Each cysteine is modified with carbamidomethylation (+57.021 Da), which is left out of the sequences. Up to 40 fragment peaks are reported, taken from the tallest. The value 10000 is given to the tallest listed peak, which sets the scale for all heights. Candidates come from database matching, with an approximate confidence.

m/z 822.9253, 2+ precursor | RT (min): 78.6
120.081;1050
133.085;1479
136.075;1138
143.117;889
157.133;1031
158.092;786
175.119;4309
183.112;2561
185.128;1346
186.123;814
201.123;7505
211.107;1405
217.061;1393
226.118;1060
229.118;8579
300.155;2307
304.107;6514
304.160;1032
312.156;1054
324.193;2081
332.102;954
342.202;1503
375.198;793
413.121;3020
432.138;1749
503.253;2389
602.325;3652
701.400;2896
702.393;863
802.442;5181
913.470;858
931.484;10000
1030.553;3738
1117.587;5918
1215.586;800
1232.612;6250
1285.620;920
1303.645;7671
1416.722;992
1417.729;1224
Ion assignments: y1 at 175.12, y2 at 304.16, y3 at 375.20, y4 at 503.25, y5 at 602.33, y6 at 701.40, y7 at 802.44, y8 at 931.48, y9 at 1030.55, y10 at 1117.59, y11 at 1232.61, y12 at 1303.65, y13 at 1416.72, b2 at 229.12, b3 at 342.20, y1-NH3 at 158.09, y8-H2O at 913.47, y11-NH3 at 1215.59, b2-H2O at 211.11, b3-H2O at 324.19, a2 at 201.12, int(IA-CO) at 157.13, int(IA) at 185.13, int(IAD) at 300.16, y13 isotope at 1417.73
Matches:
#1 EVIADSVETVVQAER (confident, 99%)
Modifications: none
Formula: C69H117N19O27
Monoisotopic mass: 1643.8366 Da
Precursor mass error: -0.4 ppm
Intensity explained: 77%
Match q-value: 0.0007
Protein match: Dihydroxy-acid dehydratase (ilvD, I7FCR6)
Residues: 109-123
Taxon: Mycolicibacterium smegmatis
Measured neutral mass: 1643.836 Da

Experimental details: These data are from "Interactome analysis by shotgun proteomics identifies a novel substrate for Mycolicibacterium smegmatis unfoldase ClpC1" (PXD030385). Taxonomy: Mycolicibacterium smegmatis MC2 155. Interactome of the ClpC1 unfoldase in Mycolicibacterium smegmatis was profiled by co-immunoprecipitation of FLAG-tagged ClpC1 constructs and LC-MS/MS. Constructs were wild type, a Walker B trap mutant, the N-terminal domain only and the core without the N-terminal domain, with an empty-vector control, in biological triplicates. Experimental condition: strain: MC2155; treatment: anti-FLAG co-immunoprecipitation. The protease used was trypsin. The peptides were measured on Q Exactive.